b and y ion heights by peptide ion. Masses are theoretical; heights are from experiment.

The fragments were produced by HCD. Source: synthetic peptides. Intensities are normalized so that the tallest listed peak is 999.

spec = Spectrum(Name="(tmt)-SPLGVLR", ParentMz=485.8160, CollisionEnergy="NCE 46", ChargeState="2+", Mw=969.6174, mz_values=np.array([175.119, 288.203, 317.202, 387.271, 414.255, 444.293, 527.339, 557.377, 584.361, 654.430, 683.429]), intensity_values=np.array([879, 100, 599, 30, 30, 110, 230, 90, 999, 230, 140]), annotation=["y1", "y2", "b1", "y3", "b2", "y4", "b3", "y5", "b4", "y6", "b5"])

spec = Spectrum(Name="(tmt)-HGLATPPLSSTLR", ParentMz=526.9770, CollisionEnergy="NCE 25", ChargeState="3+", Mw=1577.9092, mz_values=np.array([269.171, 304.690, 355.213, 367.229, 387.229, 403.740, 424.251, 435.756, 476.283, 486.280, 537.335, 563.315, 608.372, 676.399, 709.419, 773.452, 870.504, 971.552]), intensity_values=np.array([60, 120, 80, 10, 80, 40, 30, 999, 20, 30, 70, 70, 140, 50, 310, 390, 230, 10]), annotation=["b3++", "b4++", "b5++", "b1", "y7++", "b6++", "b2", "y8++", "y4", "y9++", "b3", "y5", "b4", "y6", "b5", "y7", "y8", "y9"])

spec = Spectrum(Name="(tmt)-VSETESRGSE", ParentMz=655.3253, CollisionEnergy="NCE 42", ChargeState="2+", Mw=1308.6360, mz_values=np.array([148.060, 235.092, 329.239, 416.271, 448.215, 509.772, 535.247, 545.313, 581.799, 646.361, 664.290, 765.337, 775.404, 862.436, 894.380, 981.412]), intensity_values=np.array([400, 190, 549, 310, 90, 80, 999, 609, 130, 559, 110, 539, 759, 290, 140, 819]), annotation=["y1", "y2", "b1", "b2", "y4", "b7++", "y5", "b3", "b9++", "b4", "y6", "y7", "b5", "b6", "y8", "y9"])

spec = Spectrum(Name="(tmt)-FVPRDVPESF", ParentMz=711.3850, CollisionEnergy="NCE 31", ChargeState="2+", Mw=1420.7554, mz_values=np.array([166.086, 253.118, 377.239, 422.748, 472.282, 476.307, 479.214, 520.808, 578.282, 585.329, 628.845, 844.488, 943.556, 946.463, 1169.652, 1256.684]), intensity_values=np.array([200, 170, 60, 999, 200, 260, 440, 80, 140, 809, 619, 310, 140, 370, 180, 70]), annotation=["y1", "y2", "b1", "b5++", "b6++", "b2", "y4", "b7++", "y5", "b8++", "b9++", "b5", "b6", "y8", "b8", "b9"])